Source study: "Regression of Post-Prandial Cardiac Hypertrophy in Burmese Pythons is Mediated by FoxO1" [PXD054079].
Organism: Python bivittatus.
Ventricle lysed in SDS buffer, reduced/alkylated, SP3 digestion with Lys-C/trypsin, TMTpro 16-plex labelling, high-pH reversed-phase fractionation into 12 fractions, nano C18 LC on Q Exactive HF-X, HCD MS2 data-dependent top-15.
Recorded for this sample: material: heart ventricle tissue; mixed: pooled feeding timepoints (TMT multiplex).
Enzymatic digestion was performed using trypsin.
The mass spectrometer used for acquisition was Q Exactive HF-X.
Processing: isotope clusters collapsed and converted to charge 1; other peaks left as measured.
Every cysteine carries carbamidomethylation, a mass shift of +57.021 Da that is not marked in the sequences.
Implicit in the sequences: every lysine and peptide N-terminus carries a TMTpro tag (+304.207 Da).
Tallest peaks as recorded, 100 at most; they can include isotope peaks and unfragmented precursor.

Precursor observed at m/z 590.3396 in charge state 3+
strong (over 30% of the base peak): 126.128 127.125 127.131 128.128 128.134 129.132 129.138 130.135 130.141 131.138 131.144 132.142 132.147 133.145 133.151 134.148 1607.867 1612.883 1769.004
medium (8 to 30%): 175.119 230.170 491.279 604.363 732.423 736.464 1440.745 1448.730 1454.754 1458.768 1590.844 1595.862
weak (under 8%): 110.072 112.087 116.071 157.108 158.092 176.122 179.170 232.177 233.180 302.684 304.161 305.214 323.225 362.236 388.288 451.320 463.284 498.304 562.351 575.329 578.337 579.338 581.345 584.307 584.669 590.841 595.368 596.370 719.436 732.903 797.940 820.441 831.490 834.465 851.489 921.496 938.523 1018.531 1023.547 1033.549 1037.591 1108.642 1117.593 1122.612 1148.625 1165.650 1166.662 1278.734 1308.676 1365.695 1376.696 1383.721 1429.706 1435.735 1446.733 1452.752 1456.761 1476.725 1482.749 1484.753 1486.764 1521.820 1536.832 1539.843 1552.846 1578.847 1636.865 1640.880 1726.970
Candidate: GELQVSDKER, 0.99
Share of listed intensity explained: 73% | Cleavages seen: 9 of 9 | From protein: Ribosome maturation protein SBDS (SBDS, A0A9F3QTH8) | Position in protein: 91-100 | Species: Python bivittatus | Observed mass: 1767.997 Da | Residues the ladder does not order: none
Labelled peaks:
175.119,y1
304.161,y2
736.464,y3
851.489,y4
938.523,y5
1037.591,y6
1165.650,y7
1278.734,y8
362.236,b1
491.279,b2
604.363,b3
732.423,b4
831.490,b5
1033.549,b7
157.108,y1-H2O
158.092,y1-NH3
719.436,y3-NH3
834.465,y4-NH3
921.496,y5-NH3
1148.625,y7-NH3
463.284,a2
584.669,p-NH3^3
1769.004,p
112.087,R-NH3 immonium
305.214,cleaved tag
126.128,reporter ion
127.125,reporter ion
127.131,reporter ion
128.128,reporter ion
128.134,reporter ion
129.132,reporter ion
129.138,reporter ion
130.135,reporter ion
130.141,reporter ion
131.138,reporter ion
131.144,reporter ion
132.142,reporter ion
132.147,reporter ion
133.145,reporter ion
133.151,reporter ion
134.148,reporter ion
176.122,y1 M+1
1166.662,y7 M+1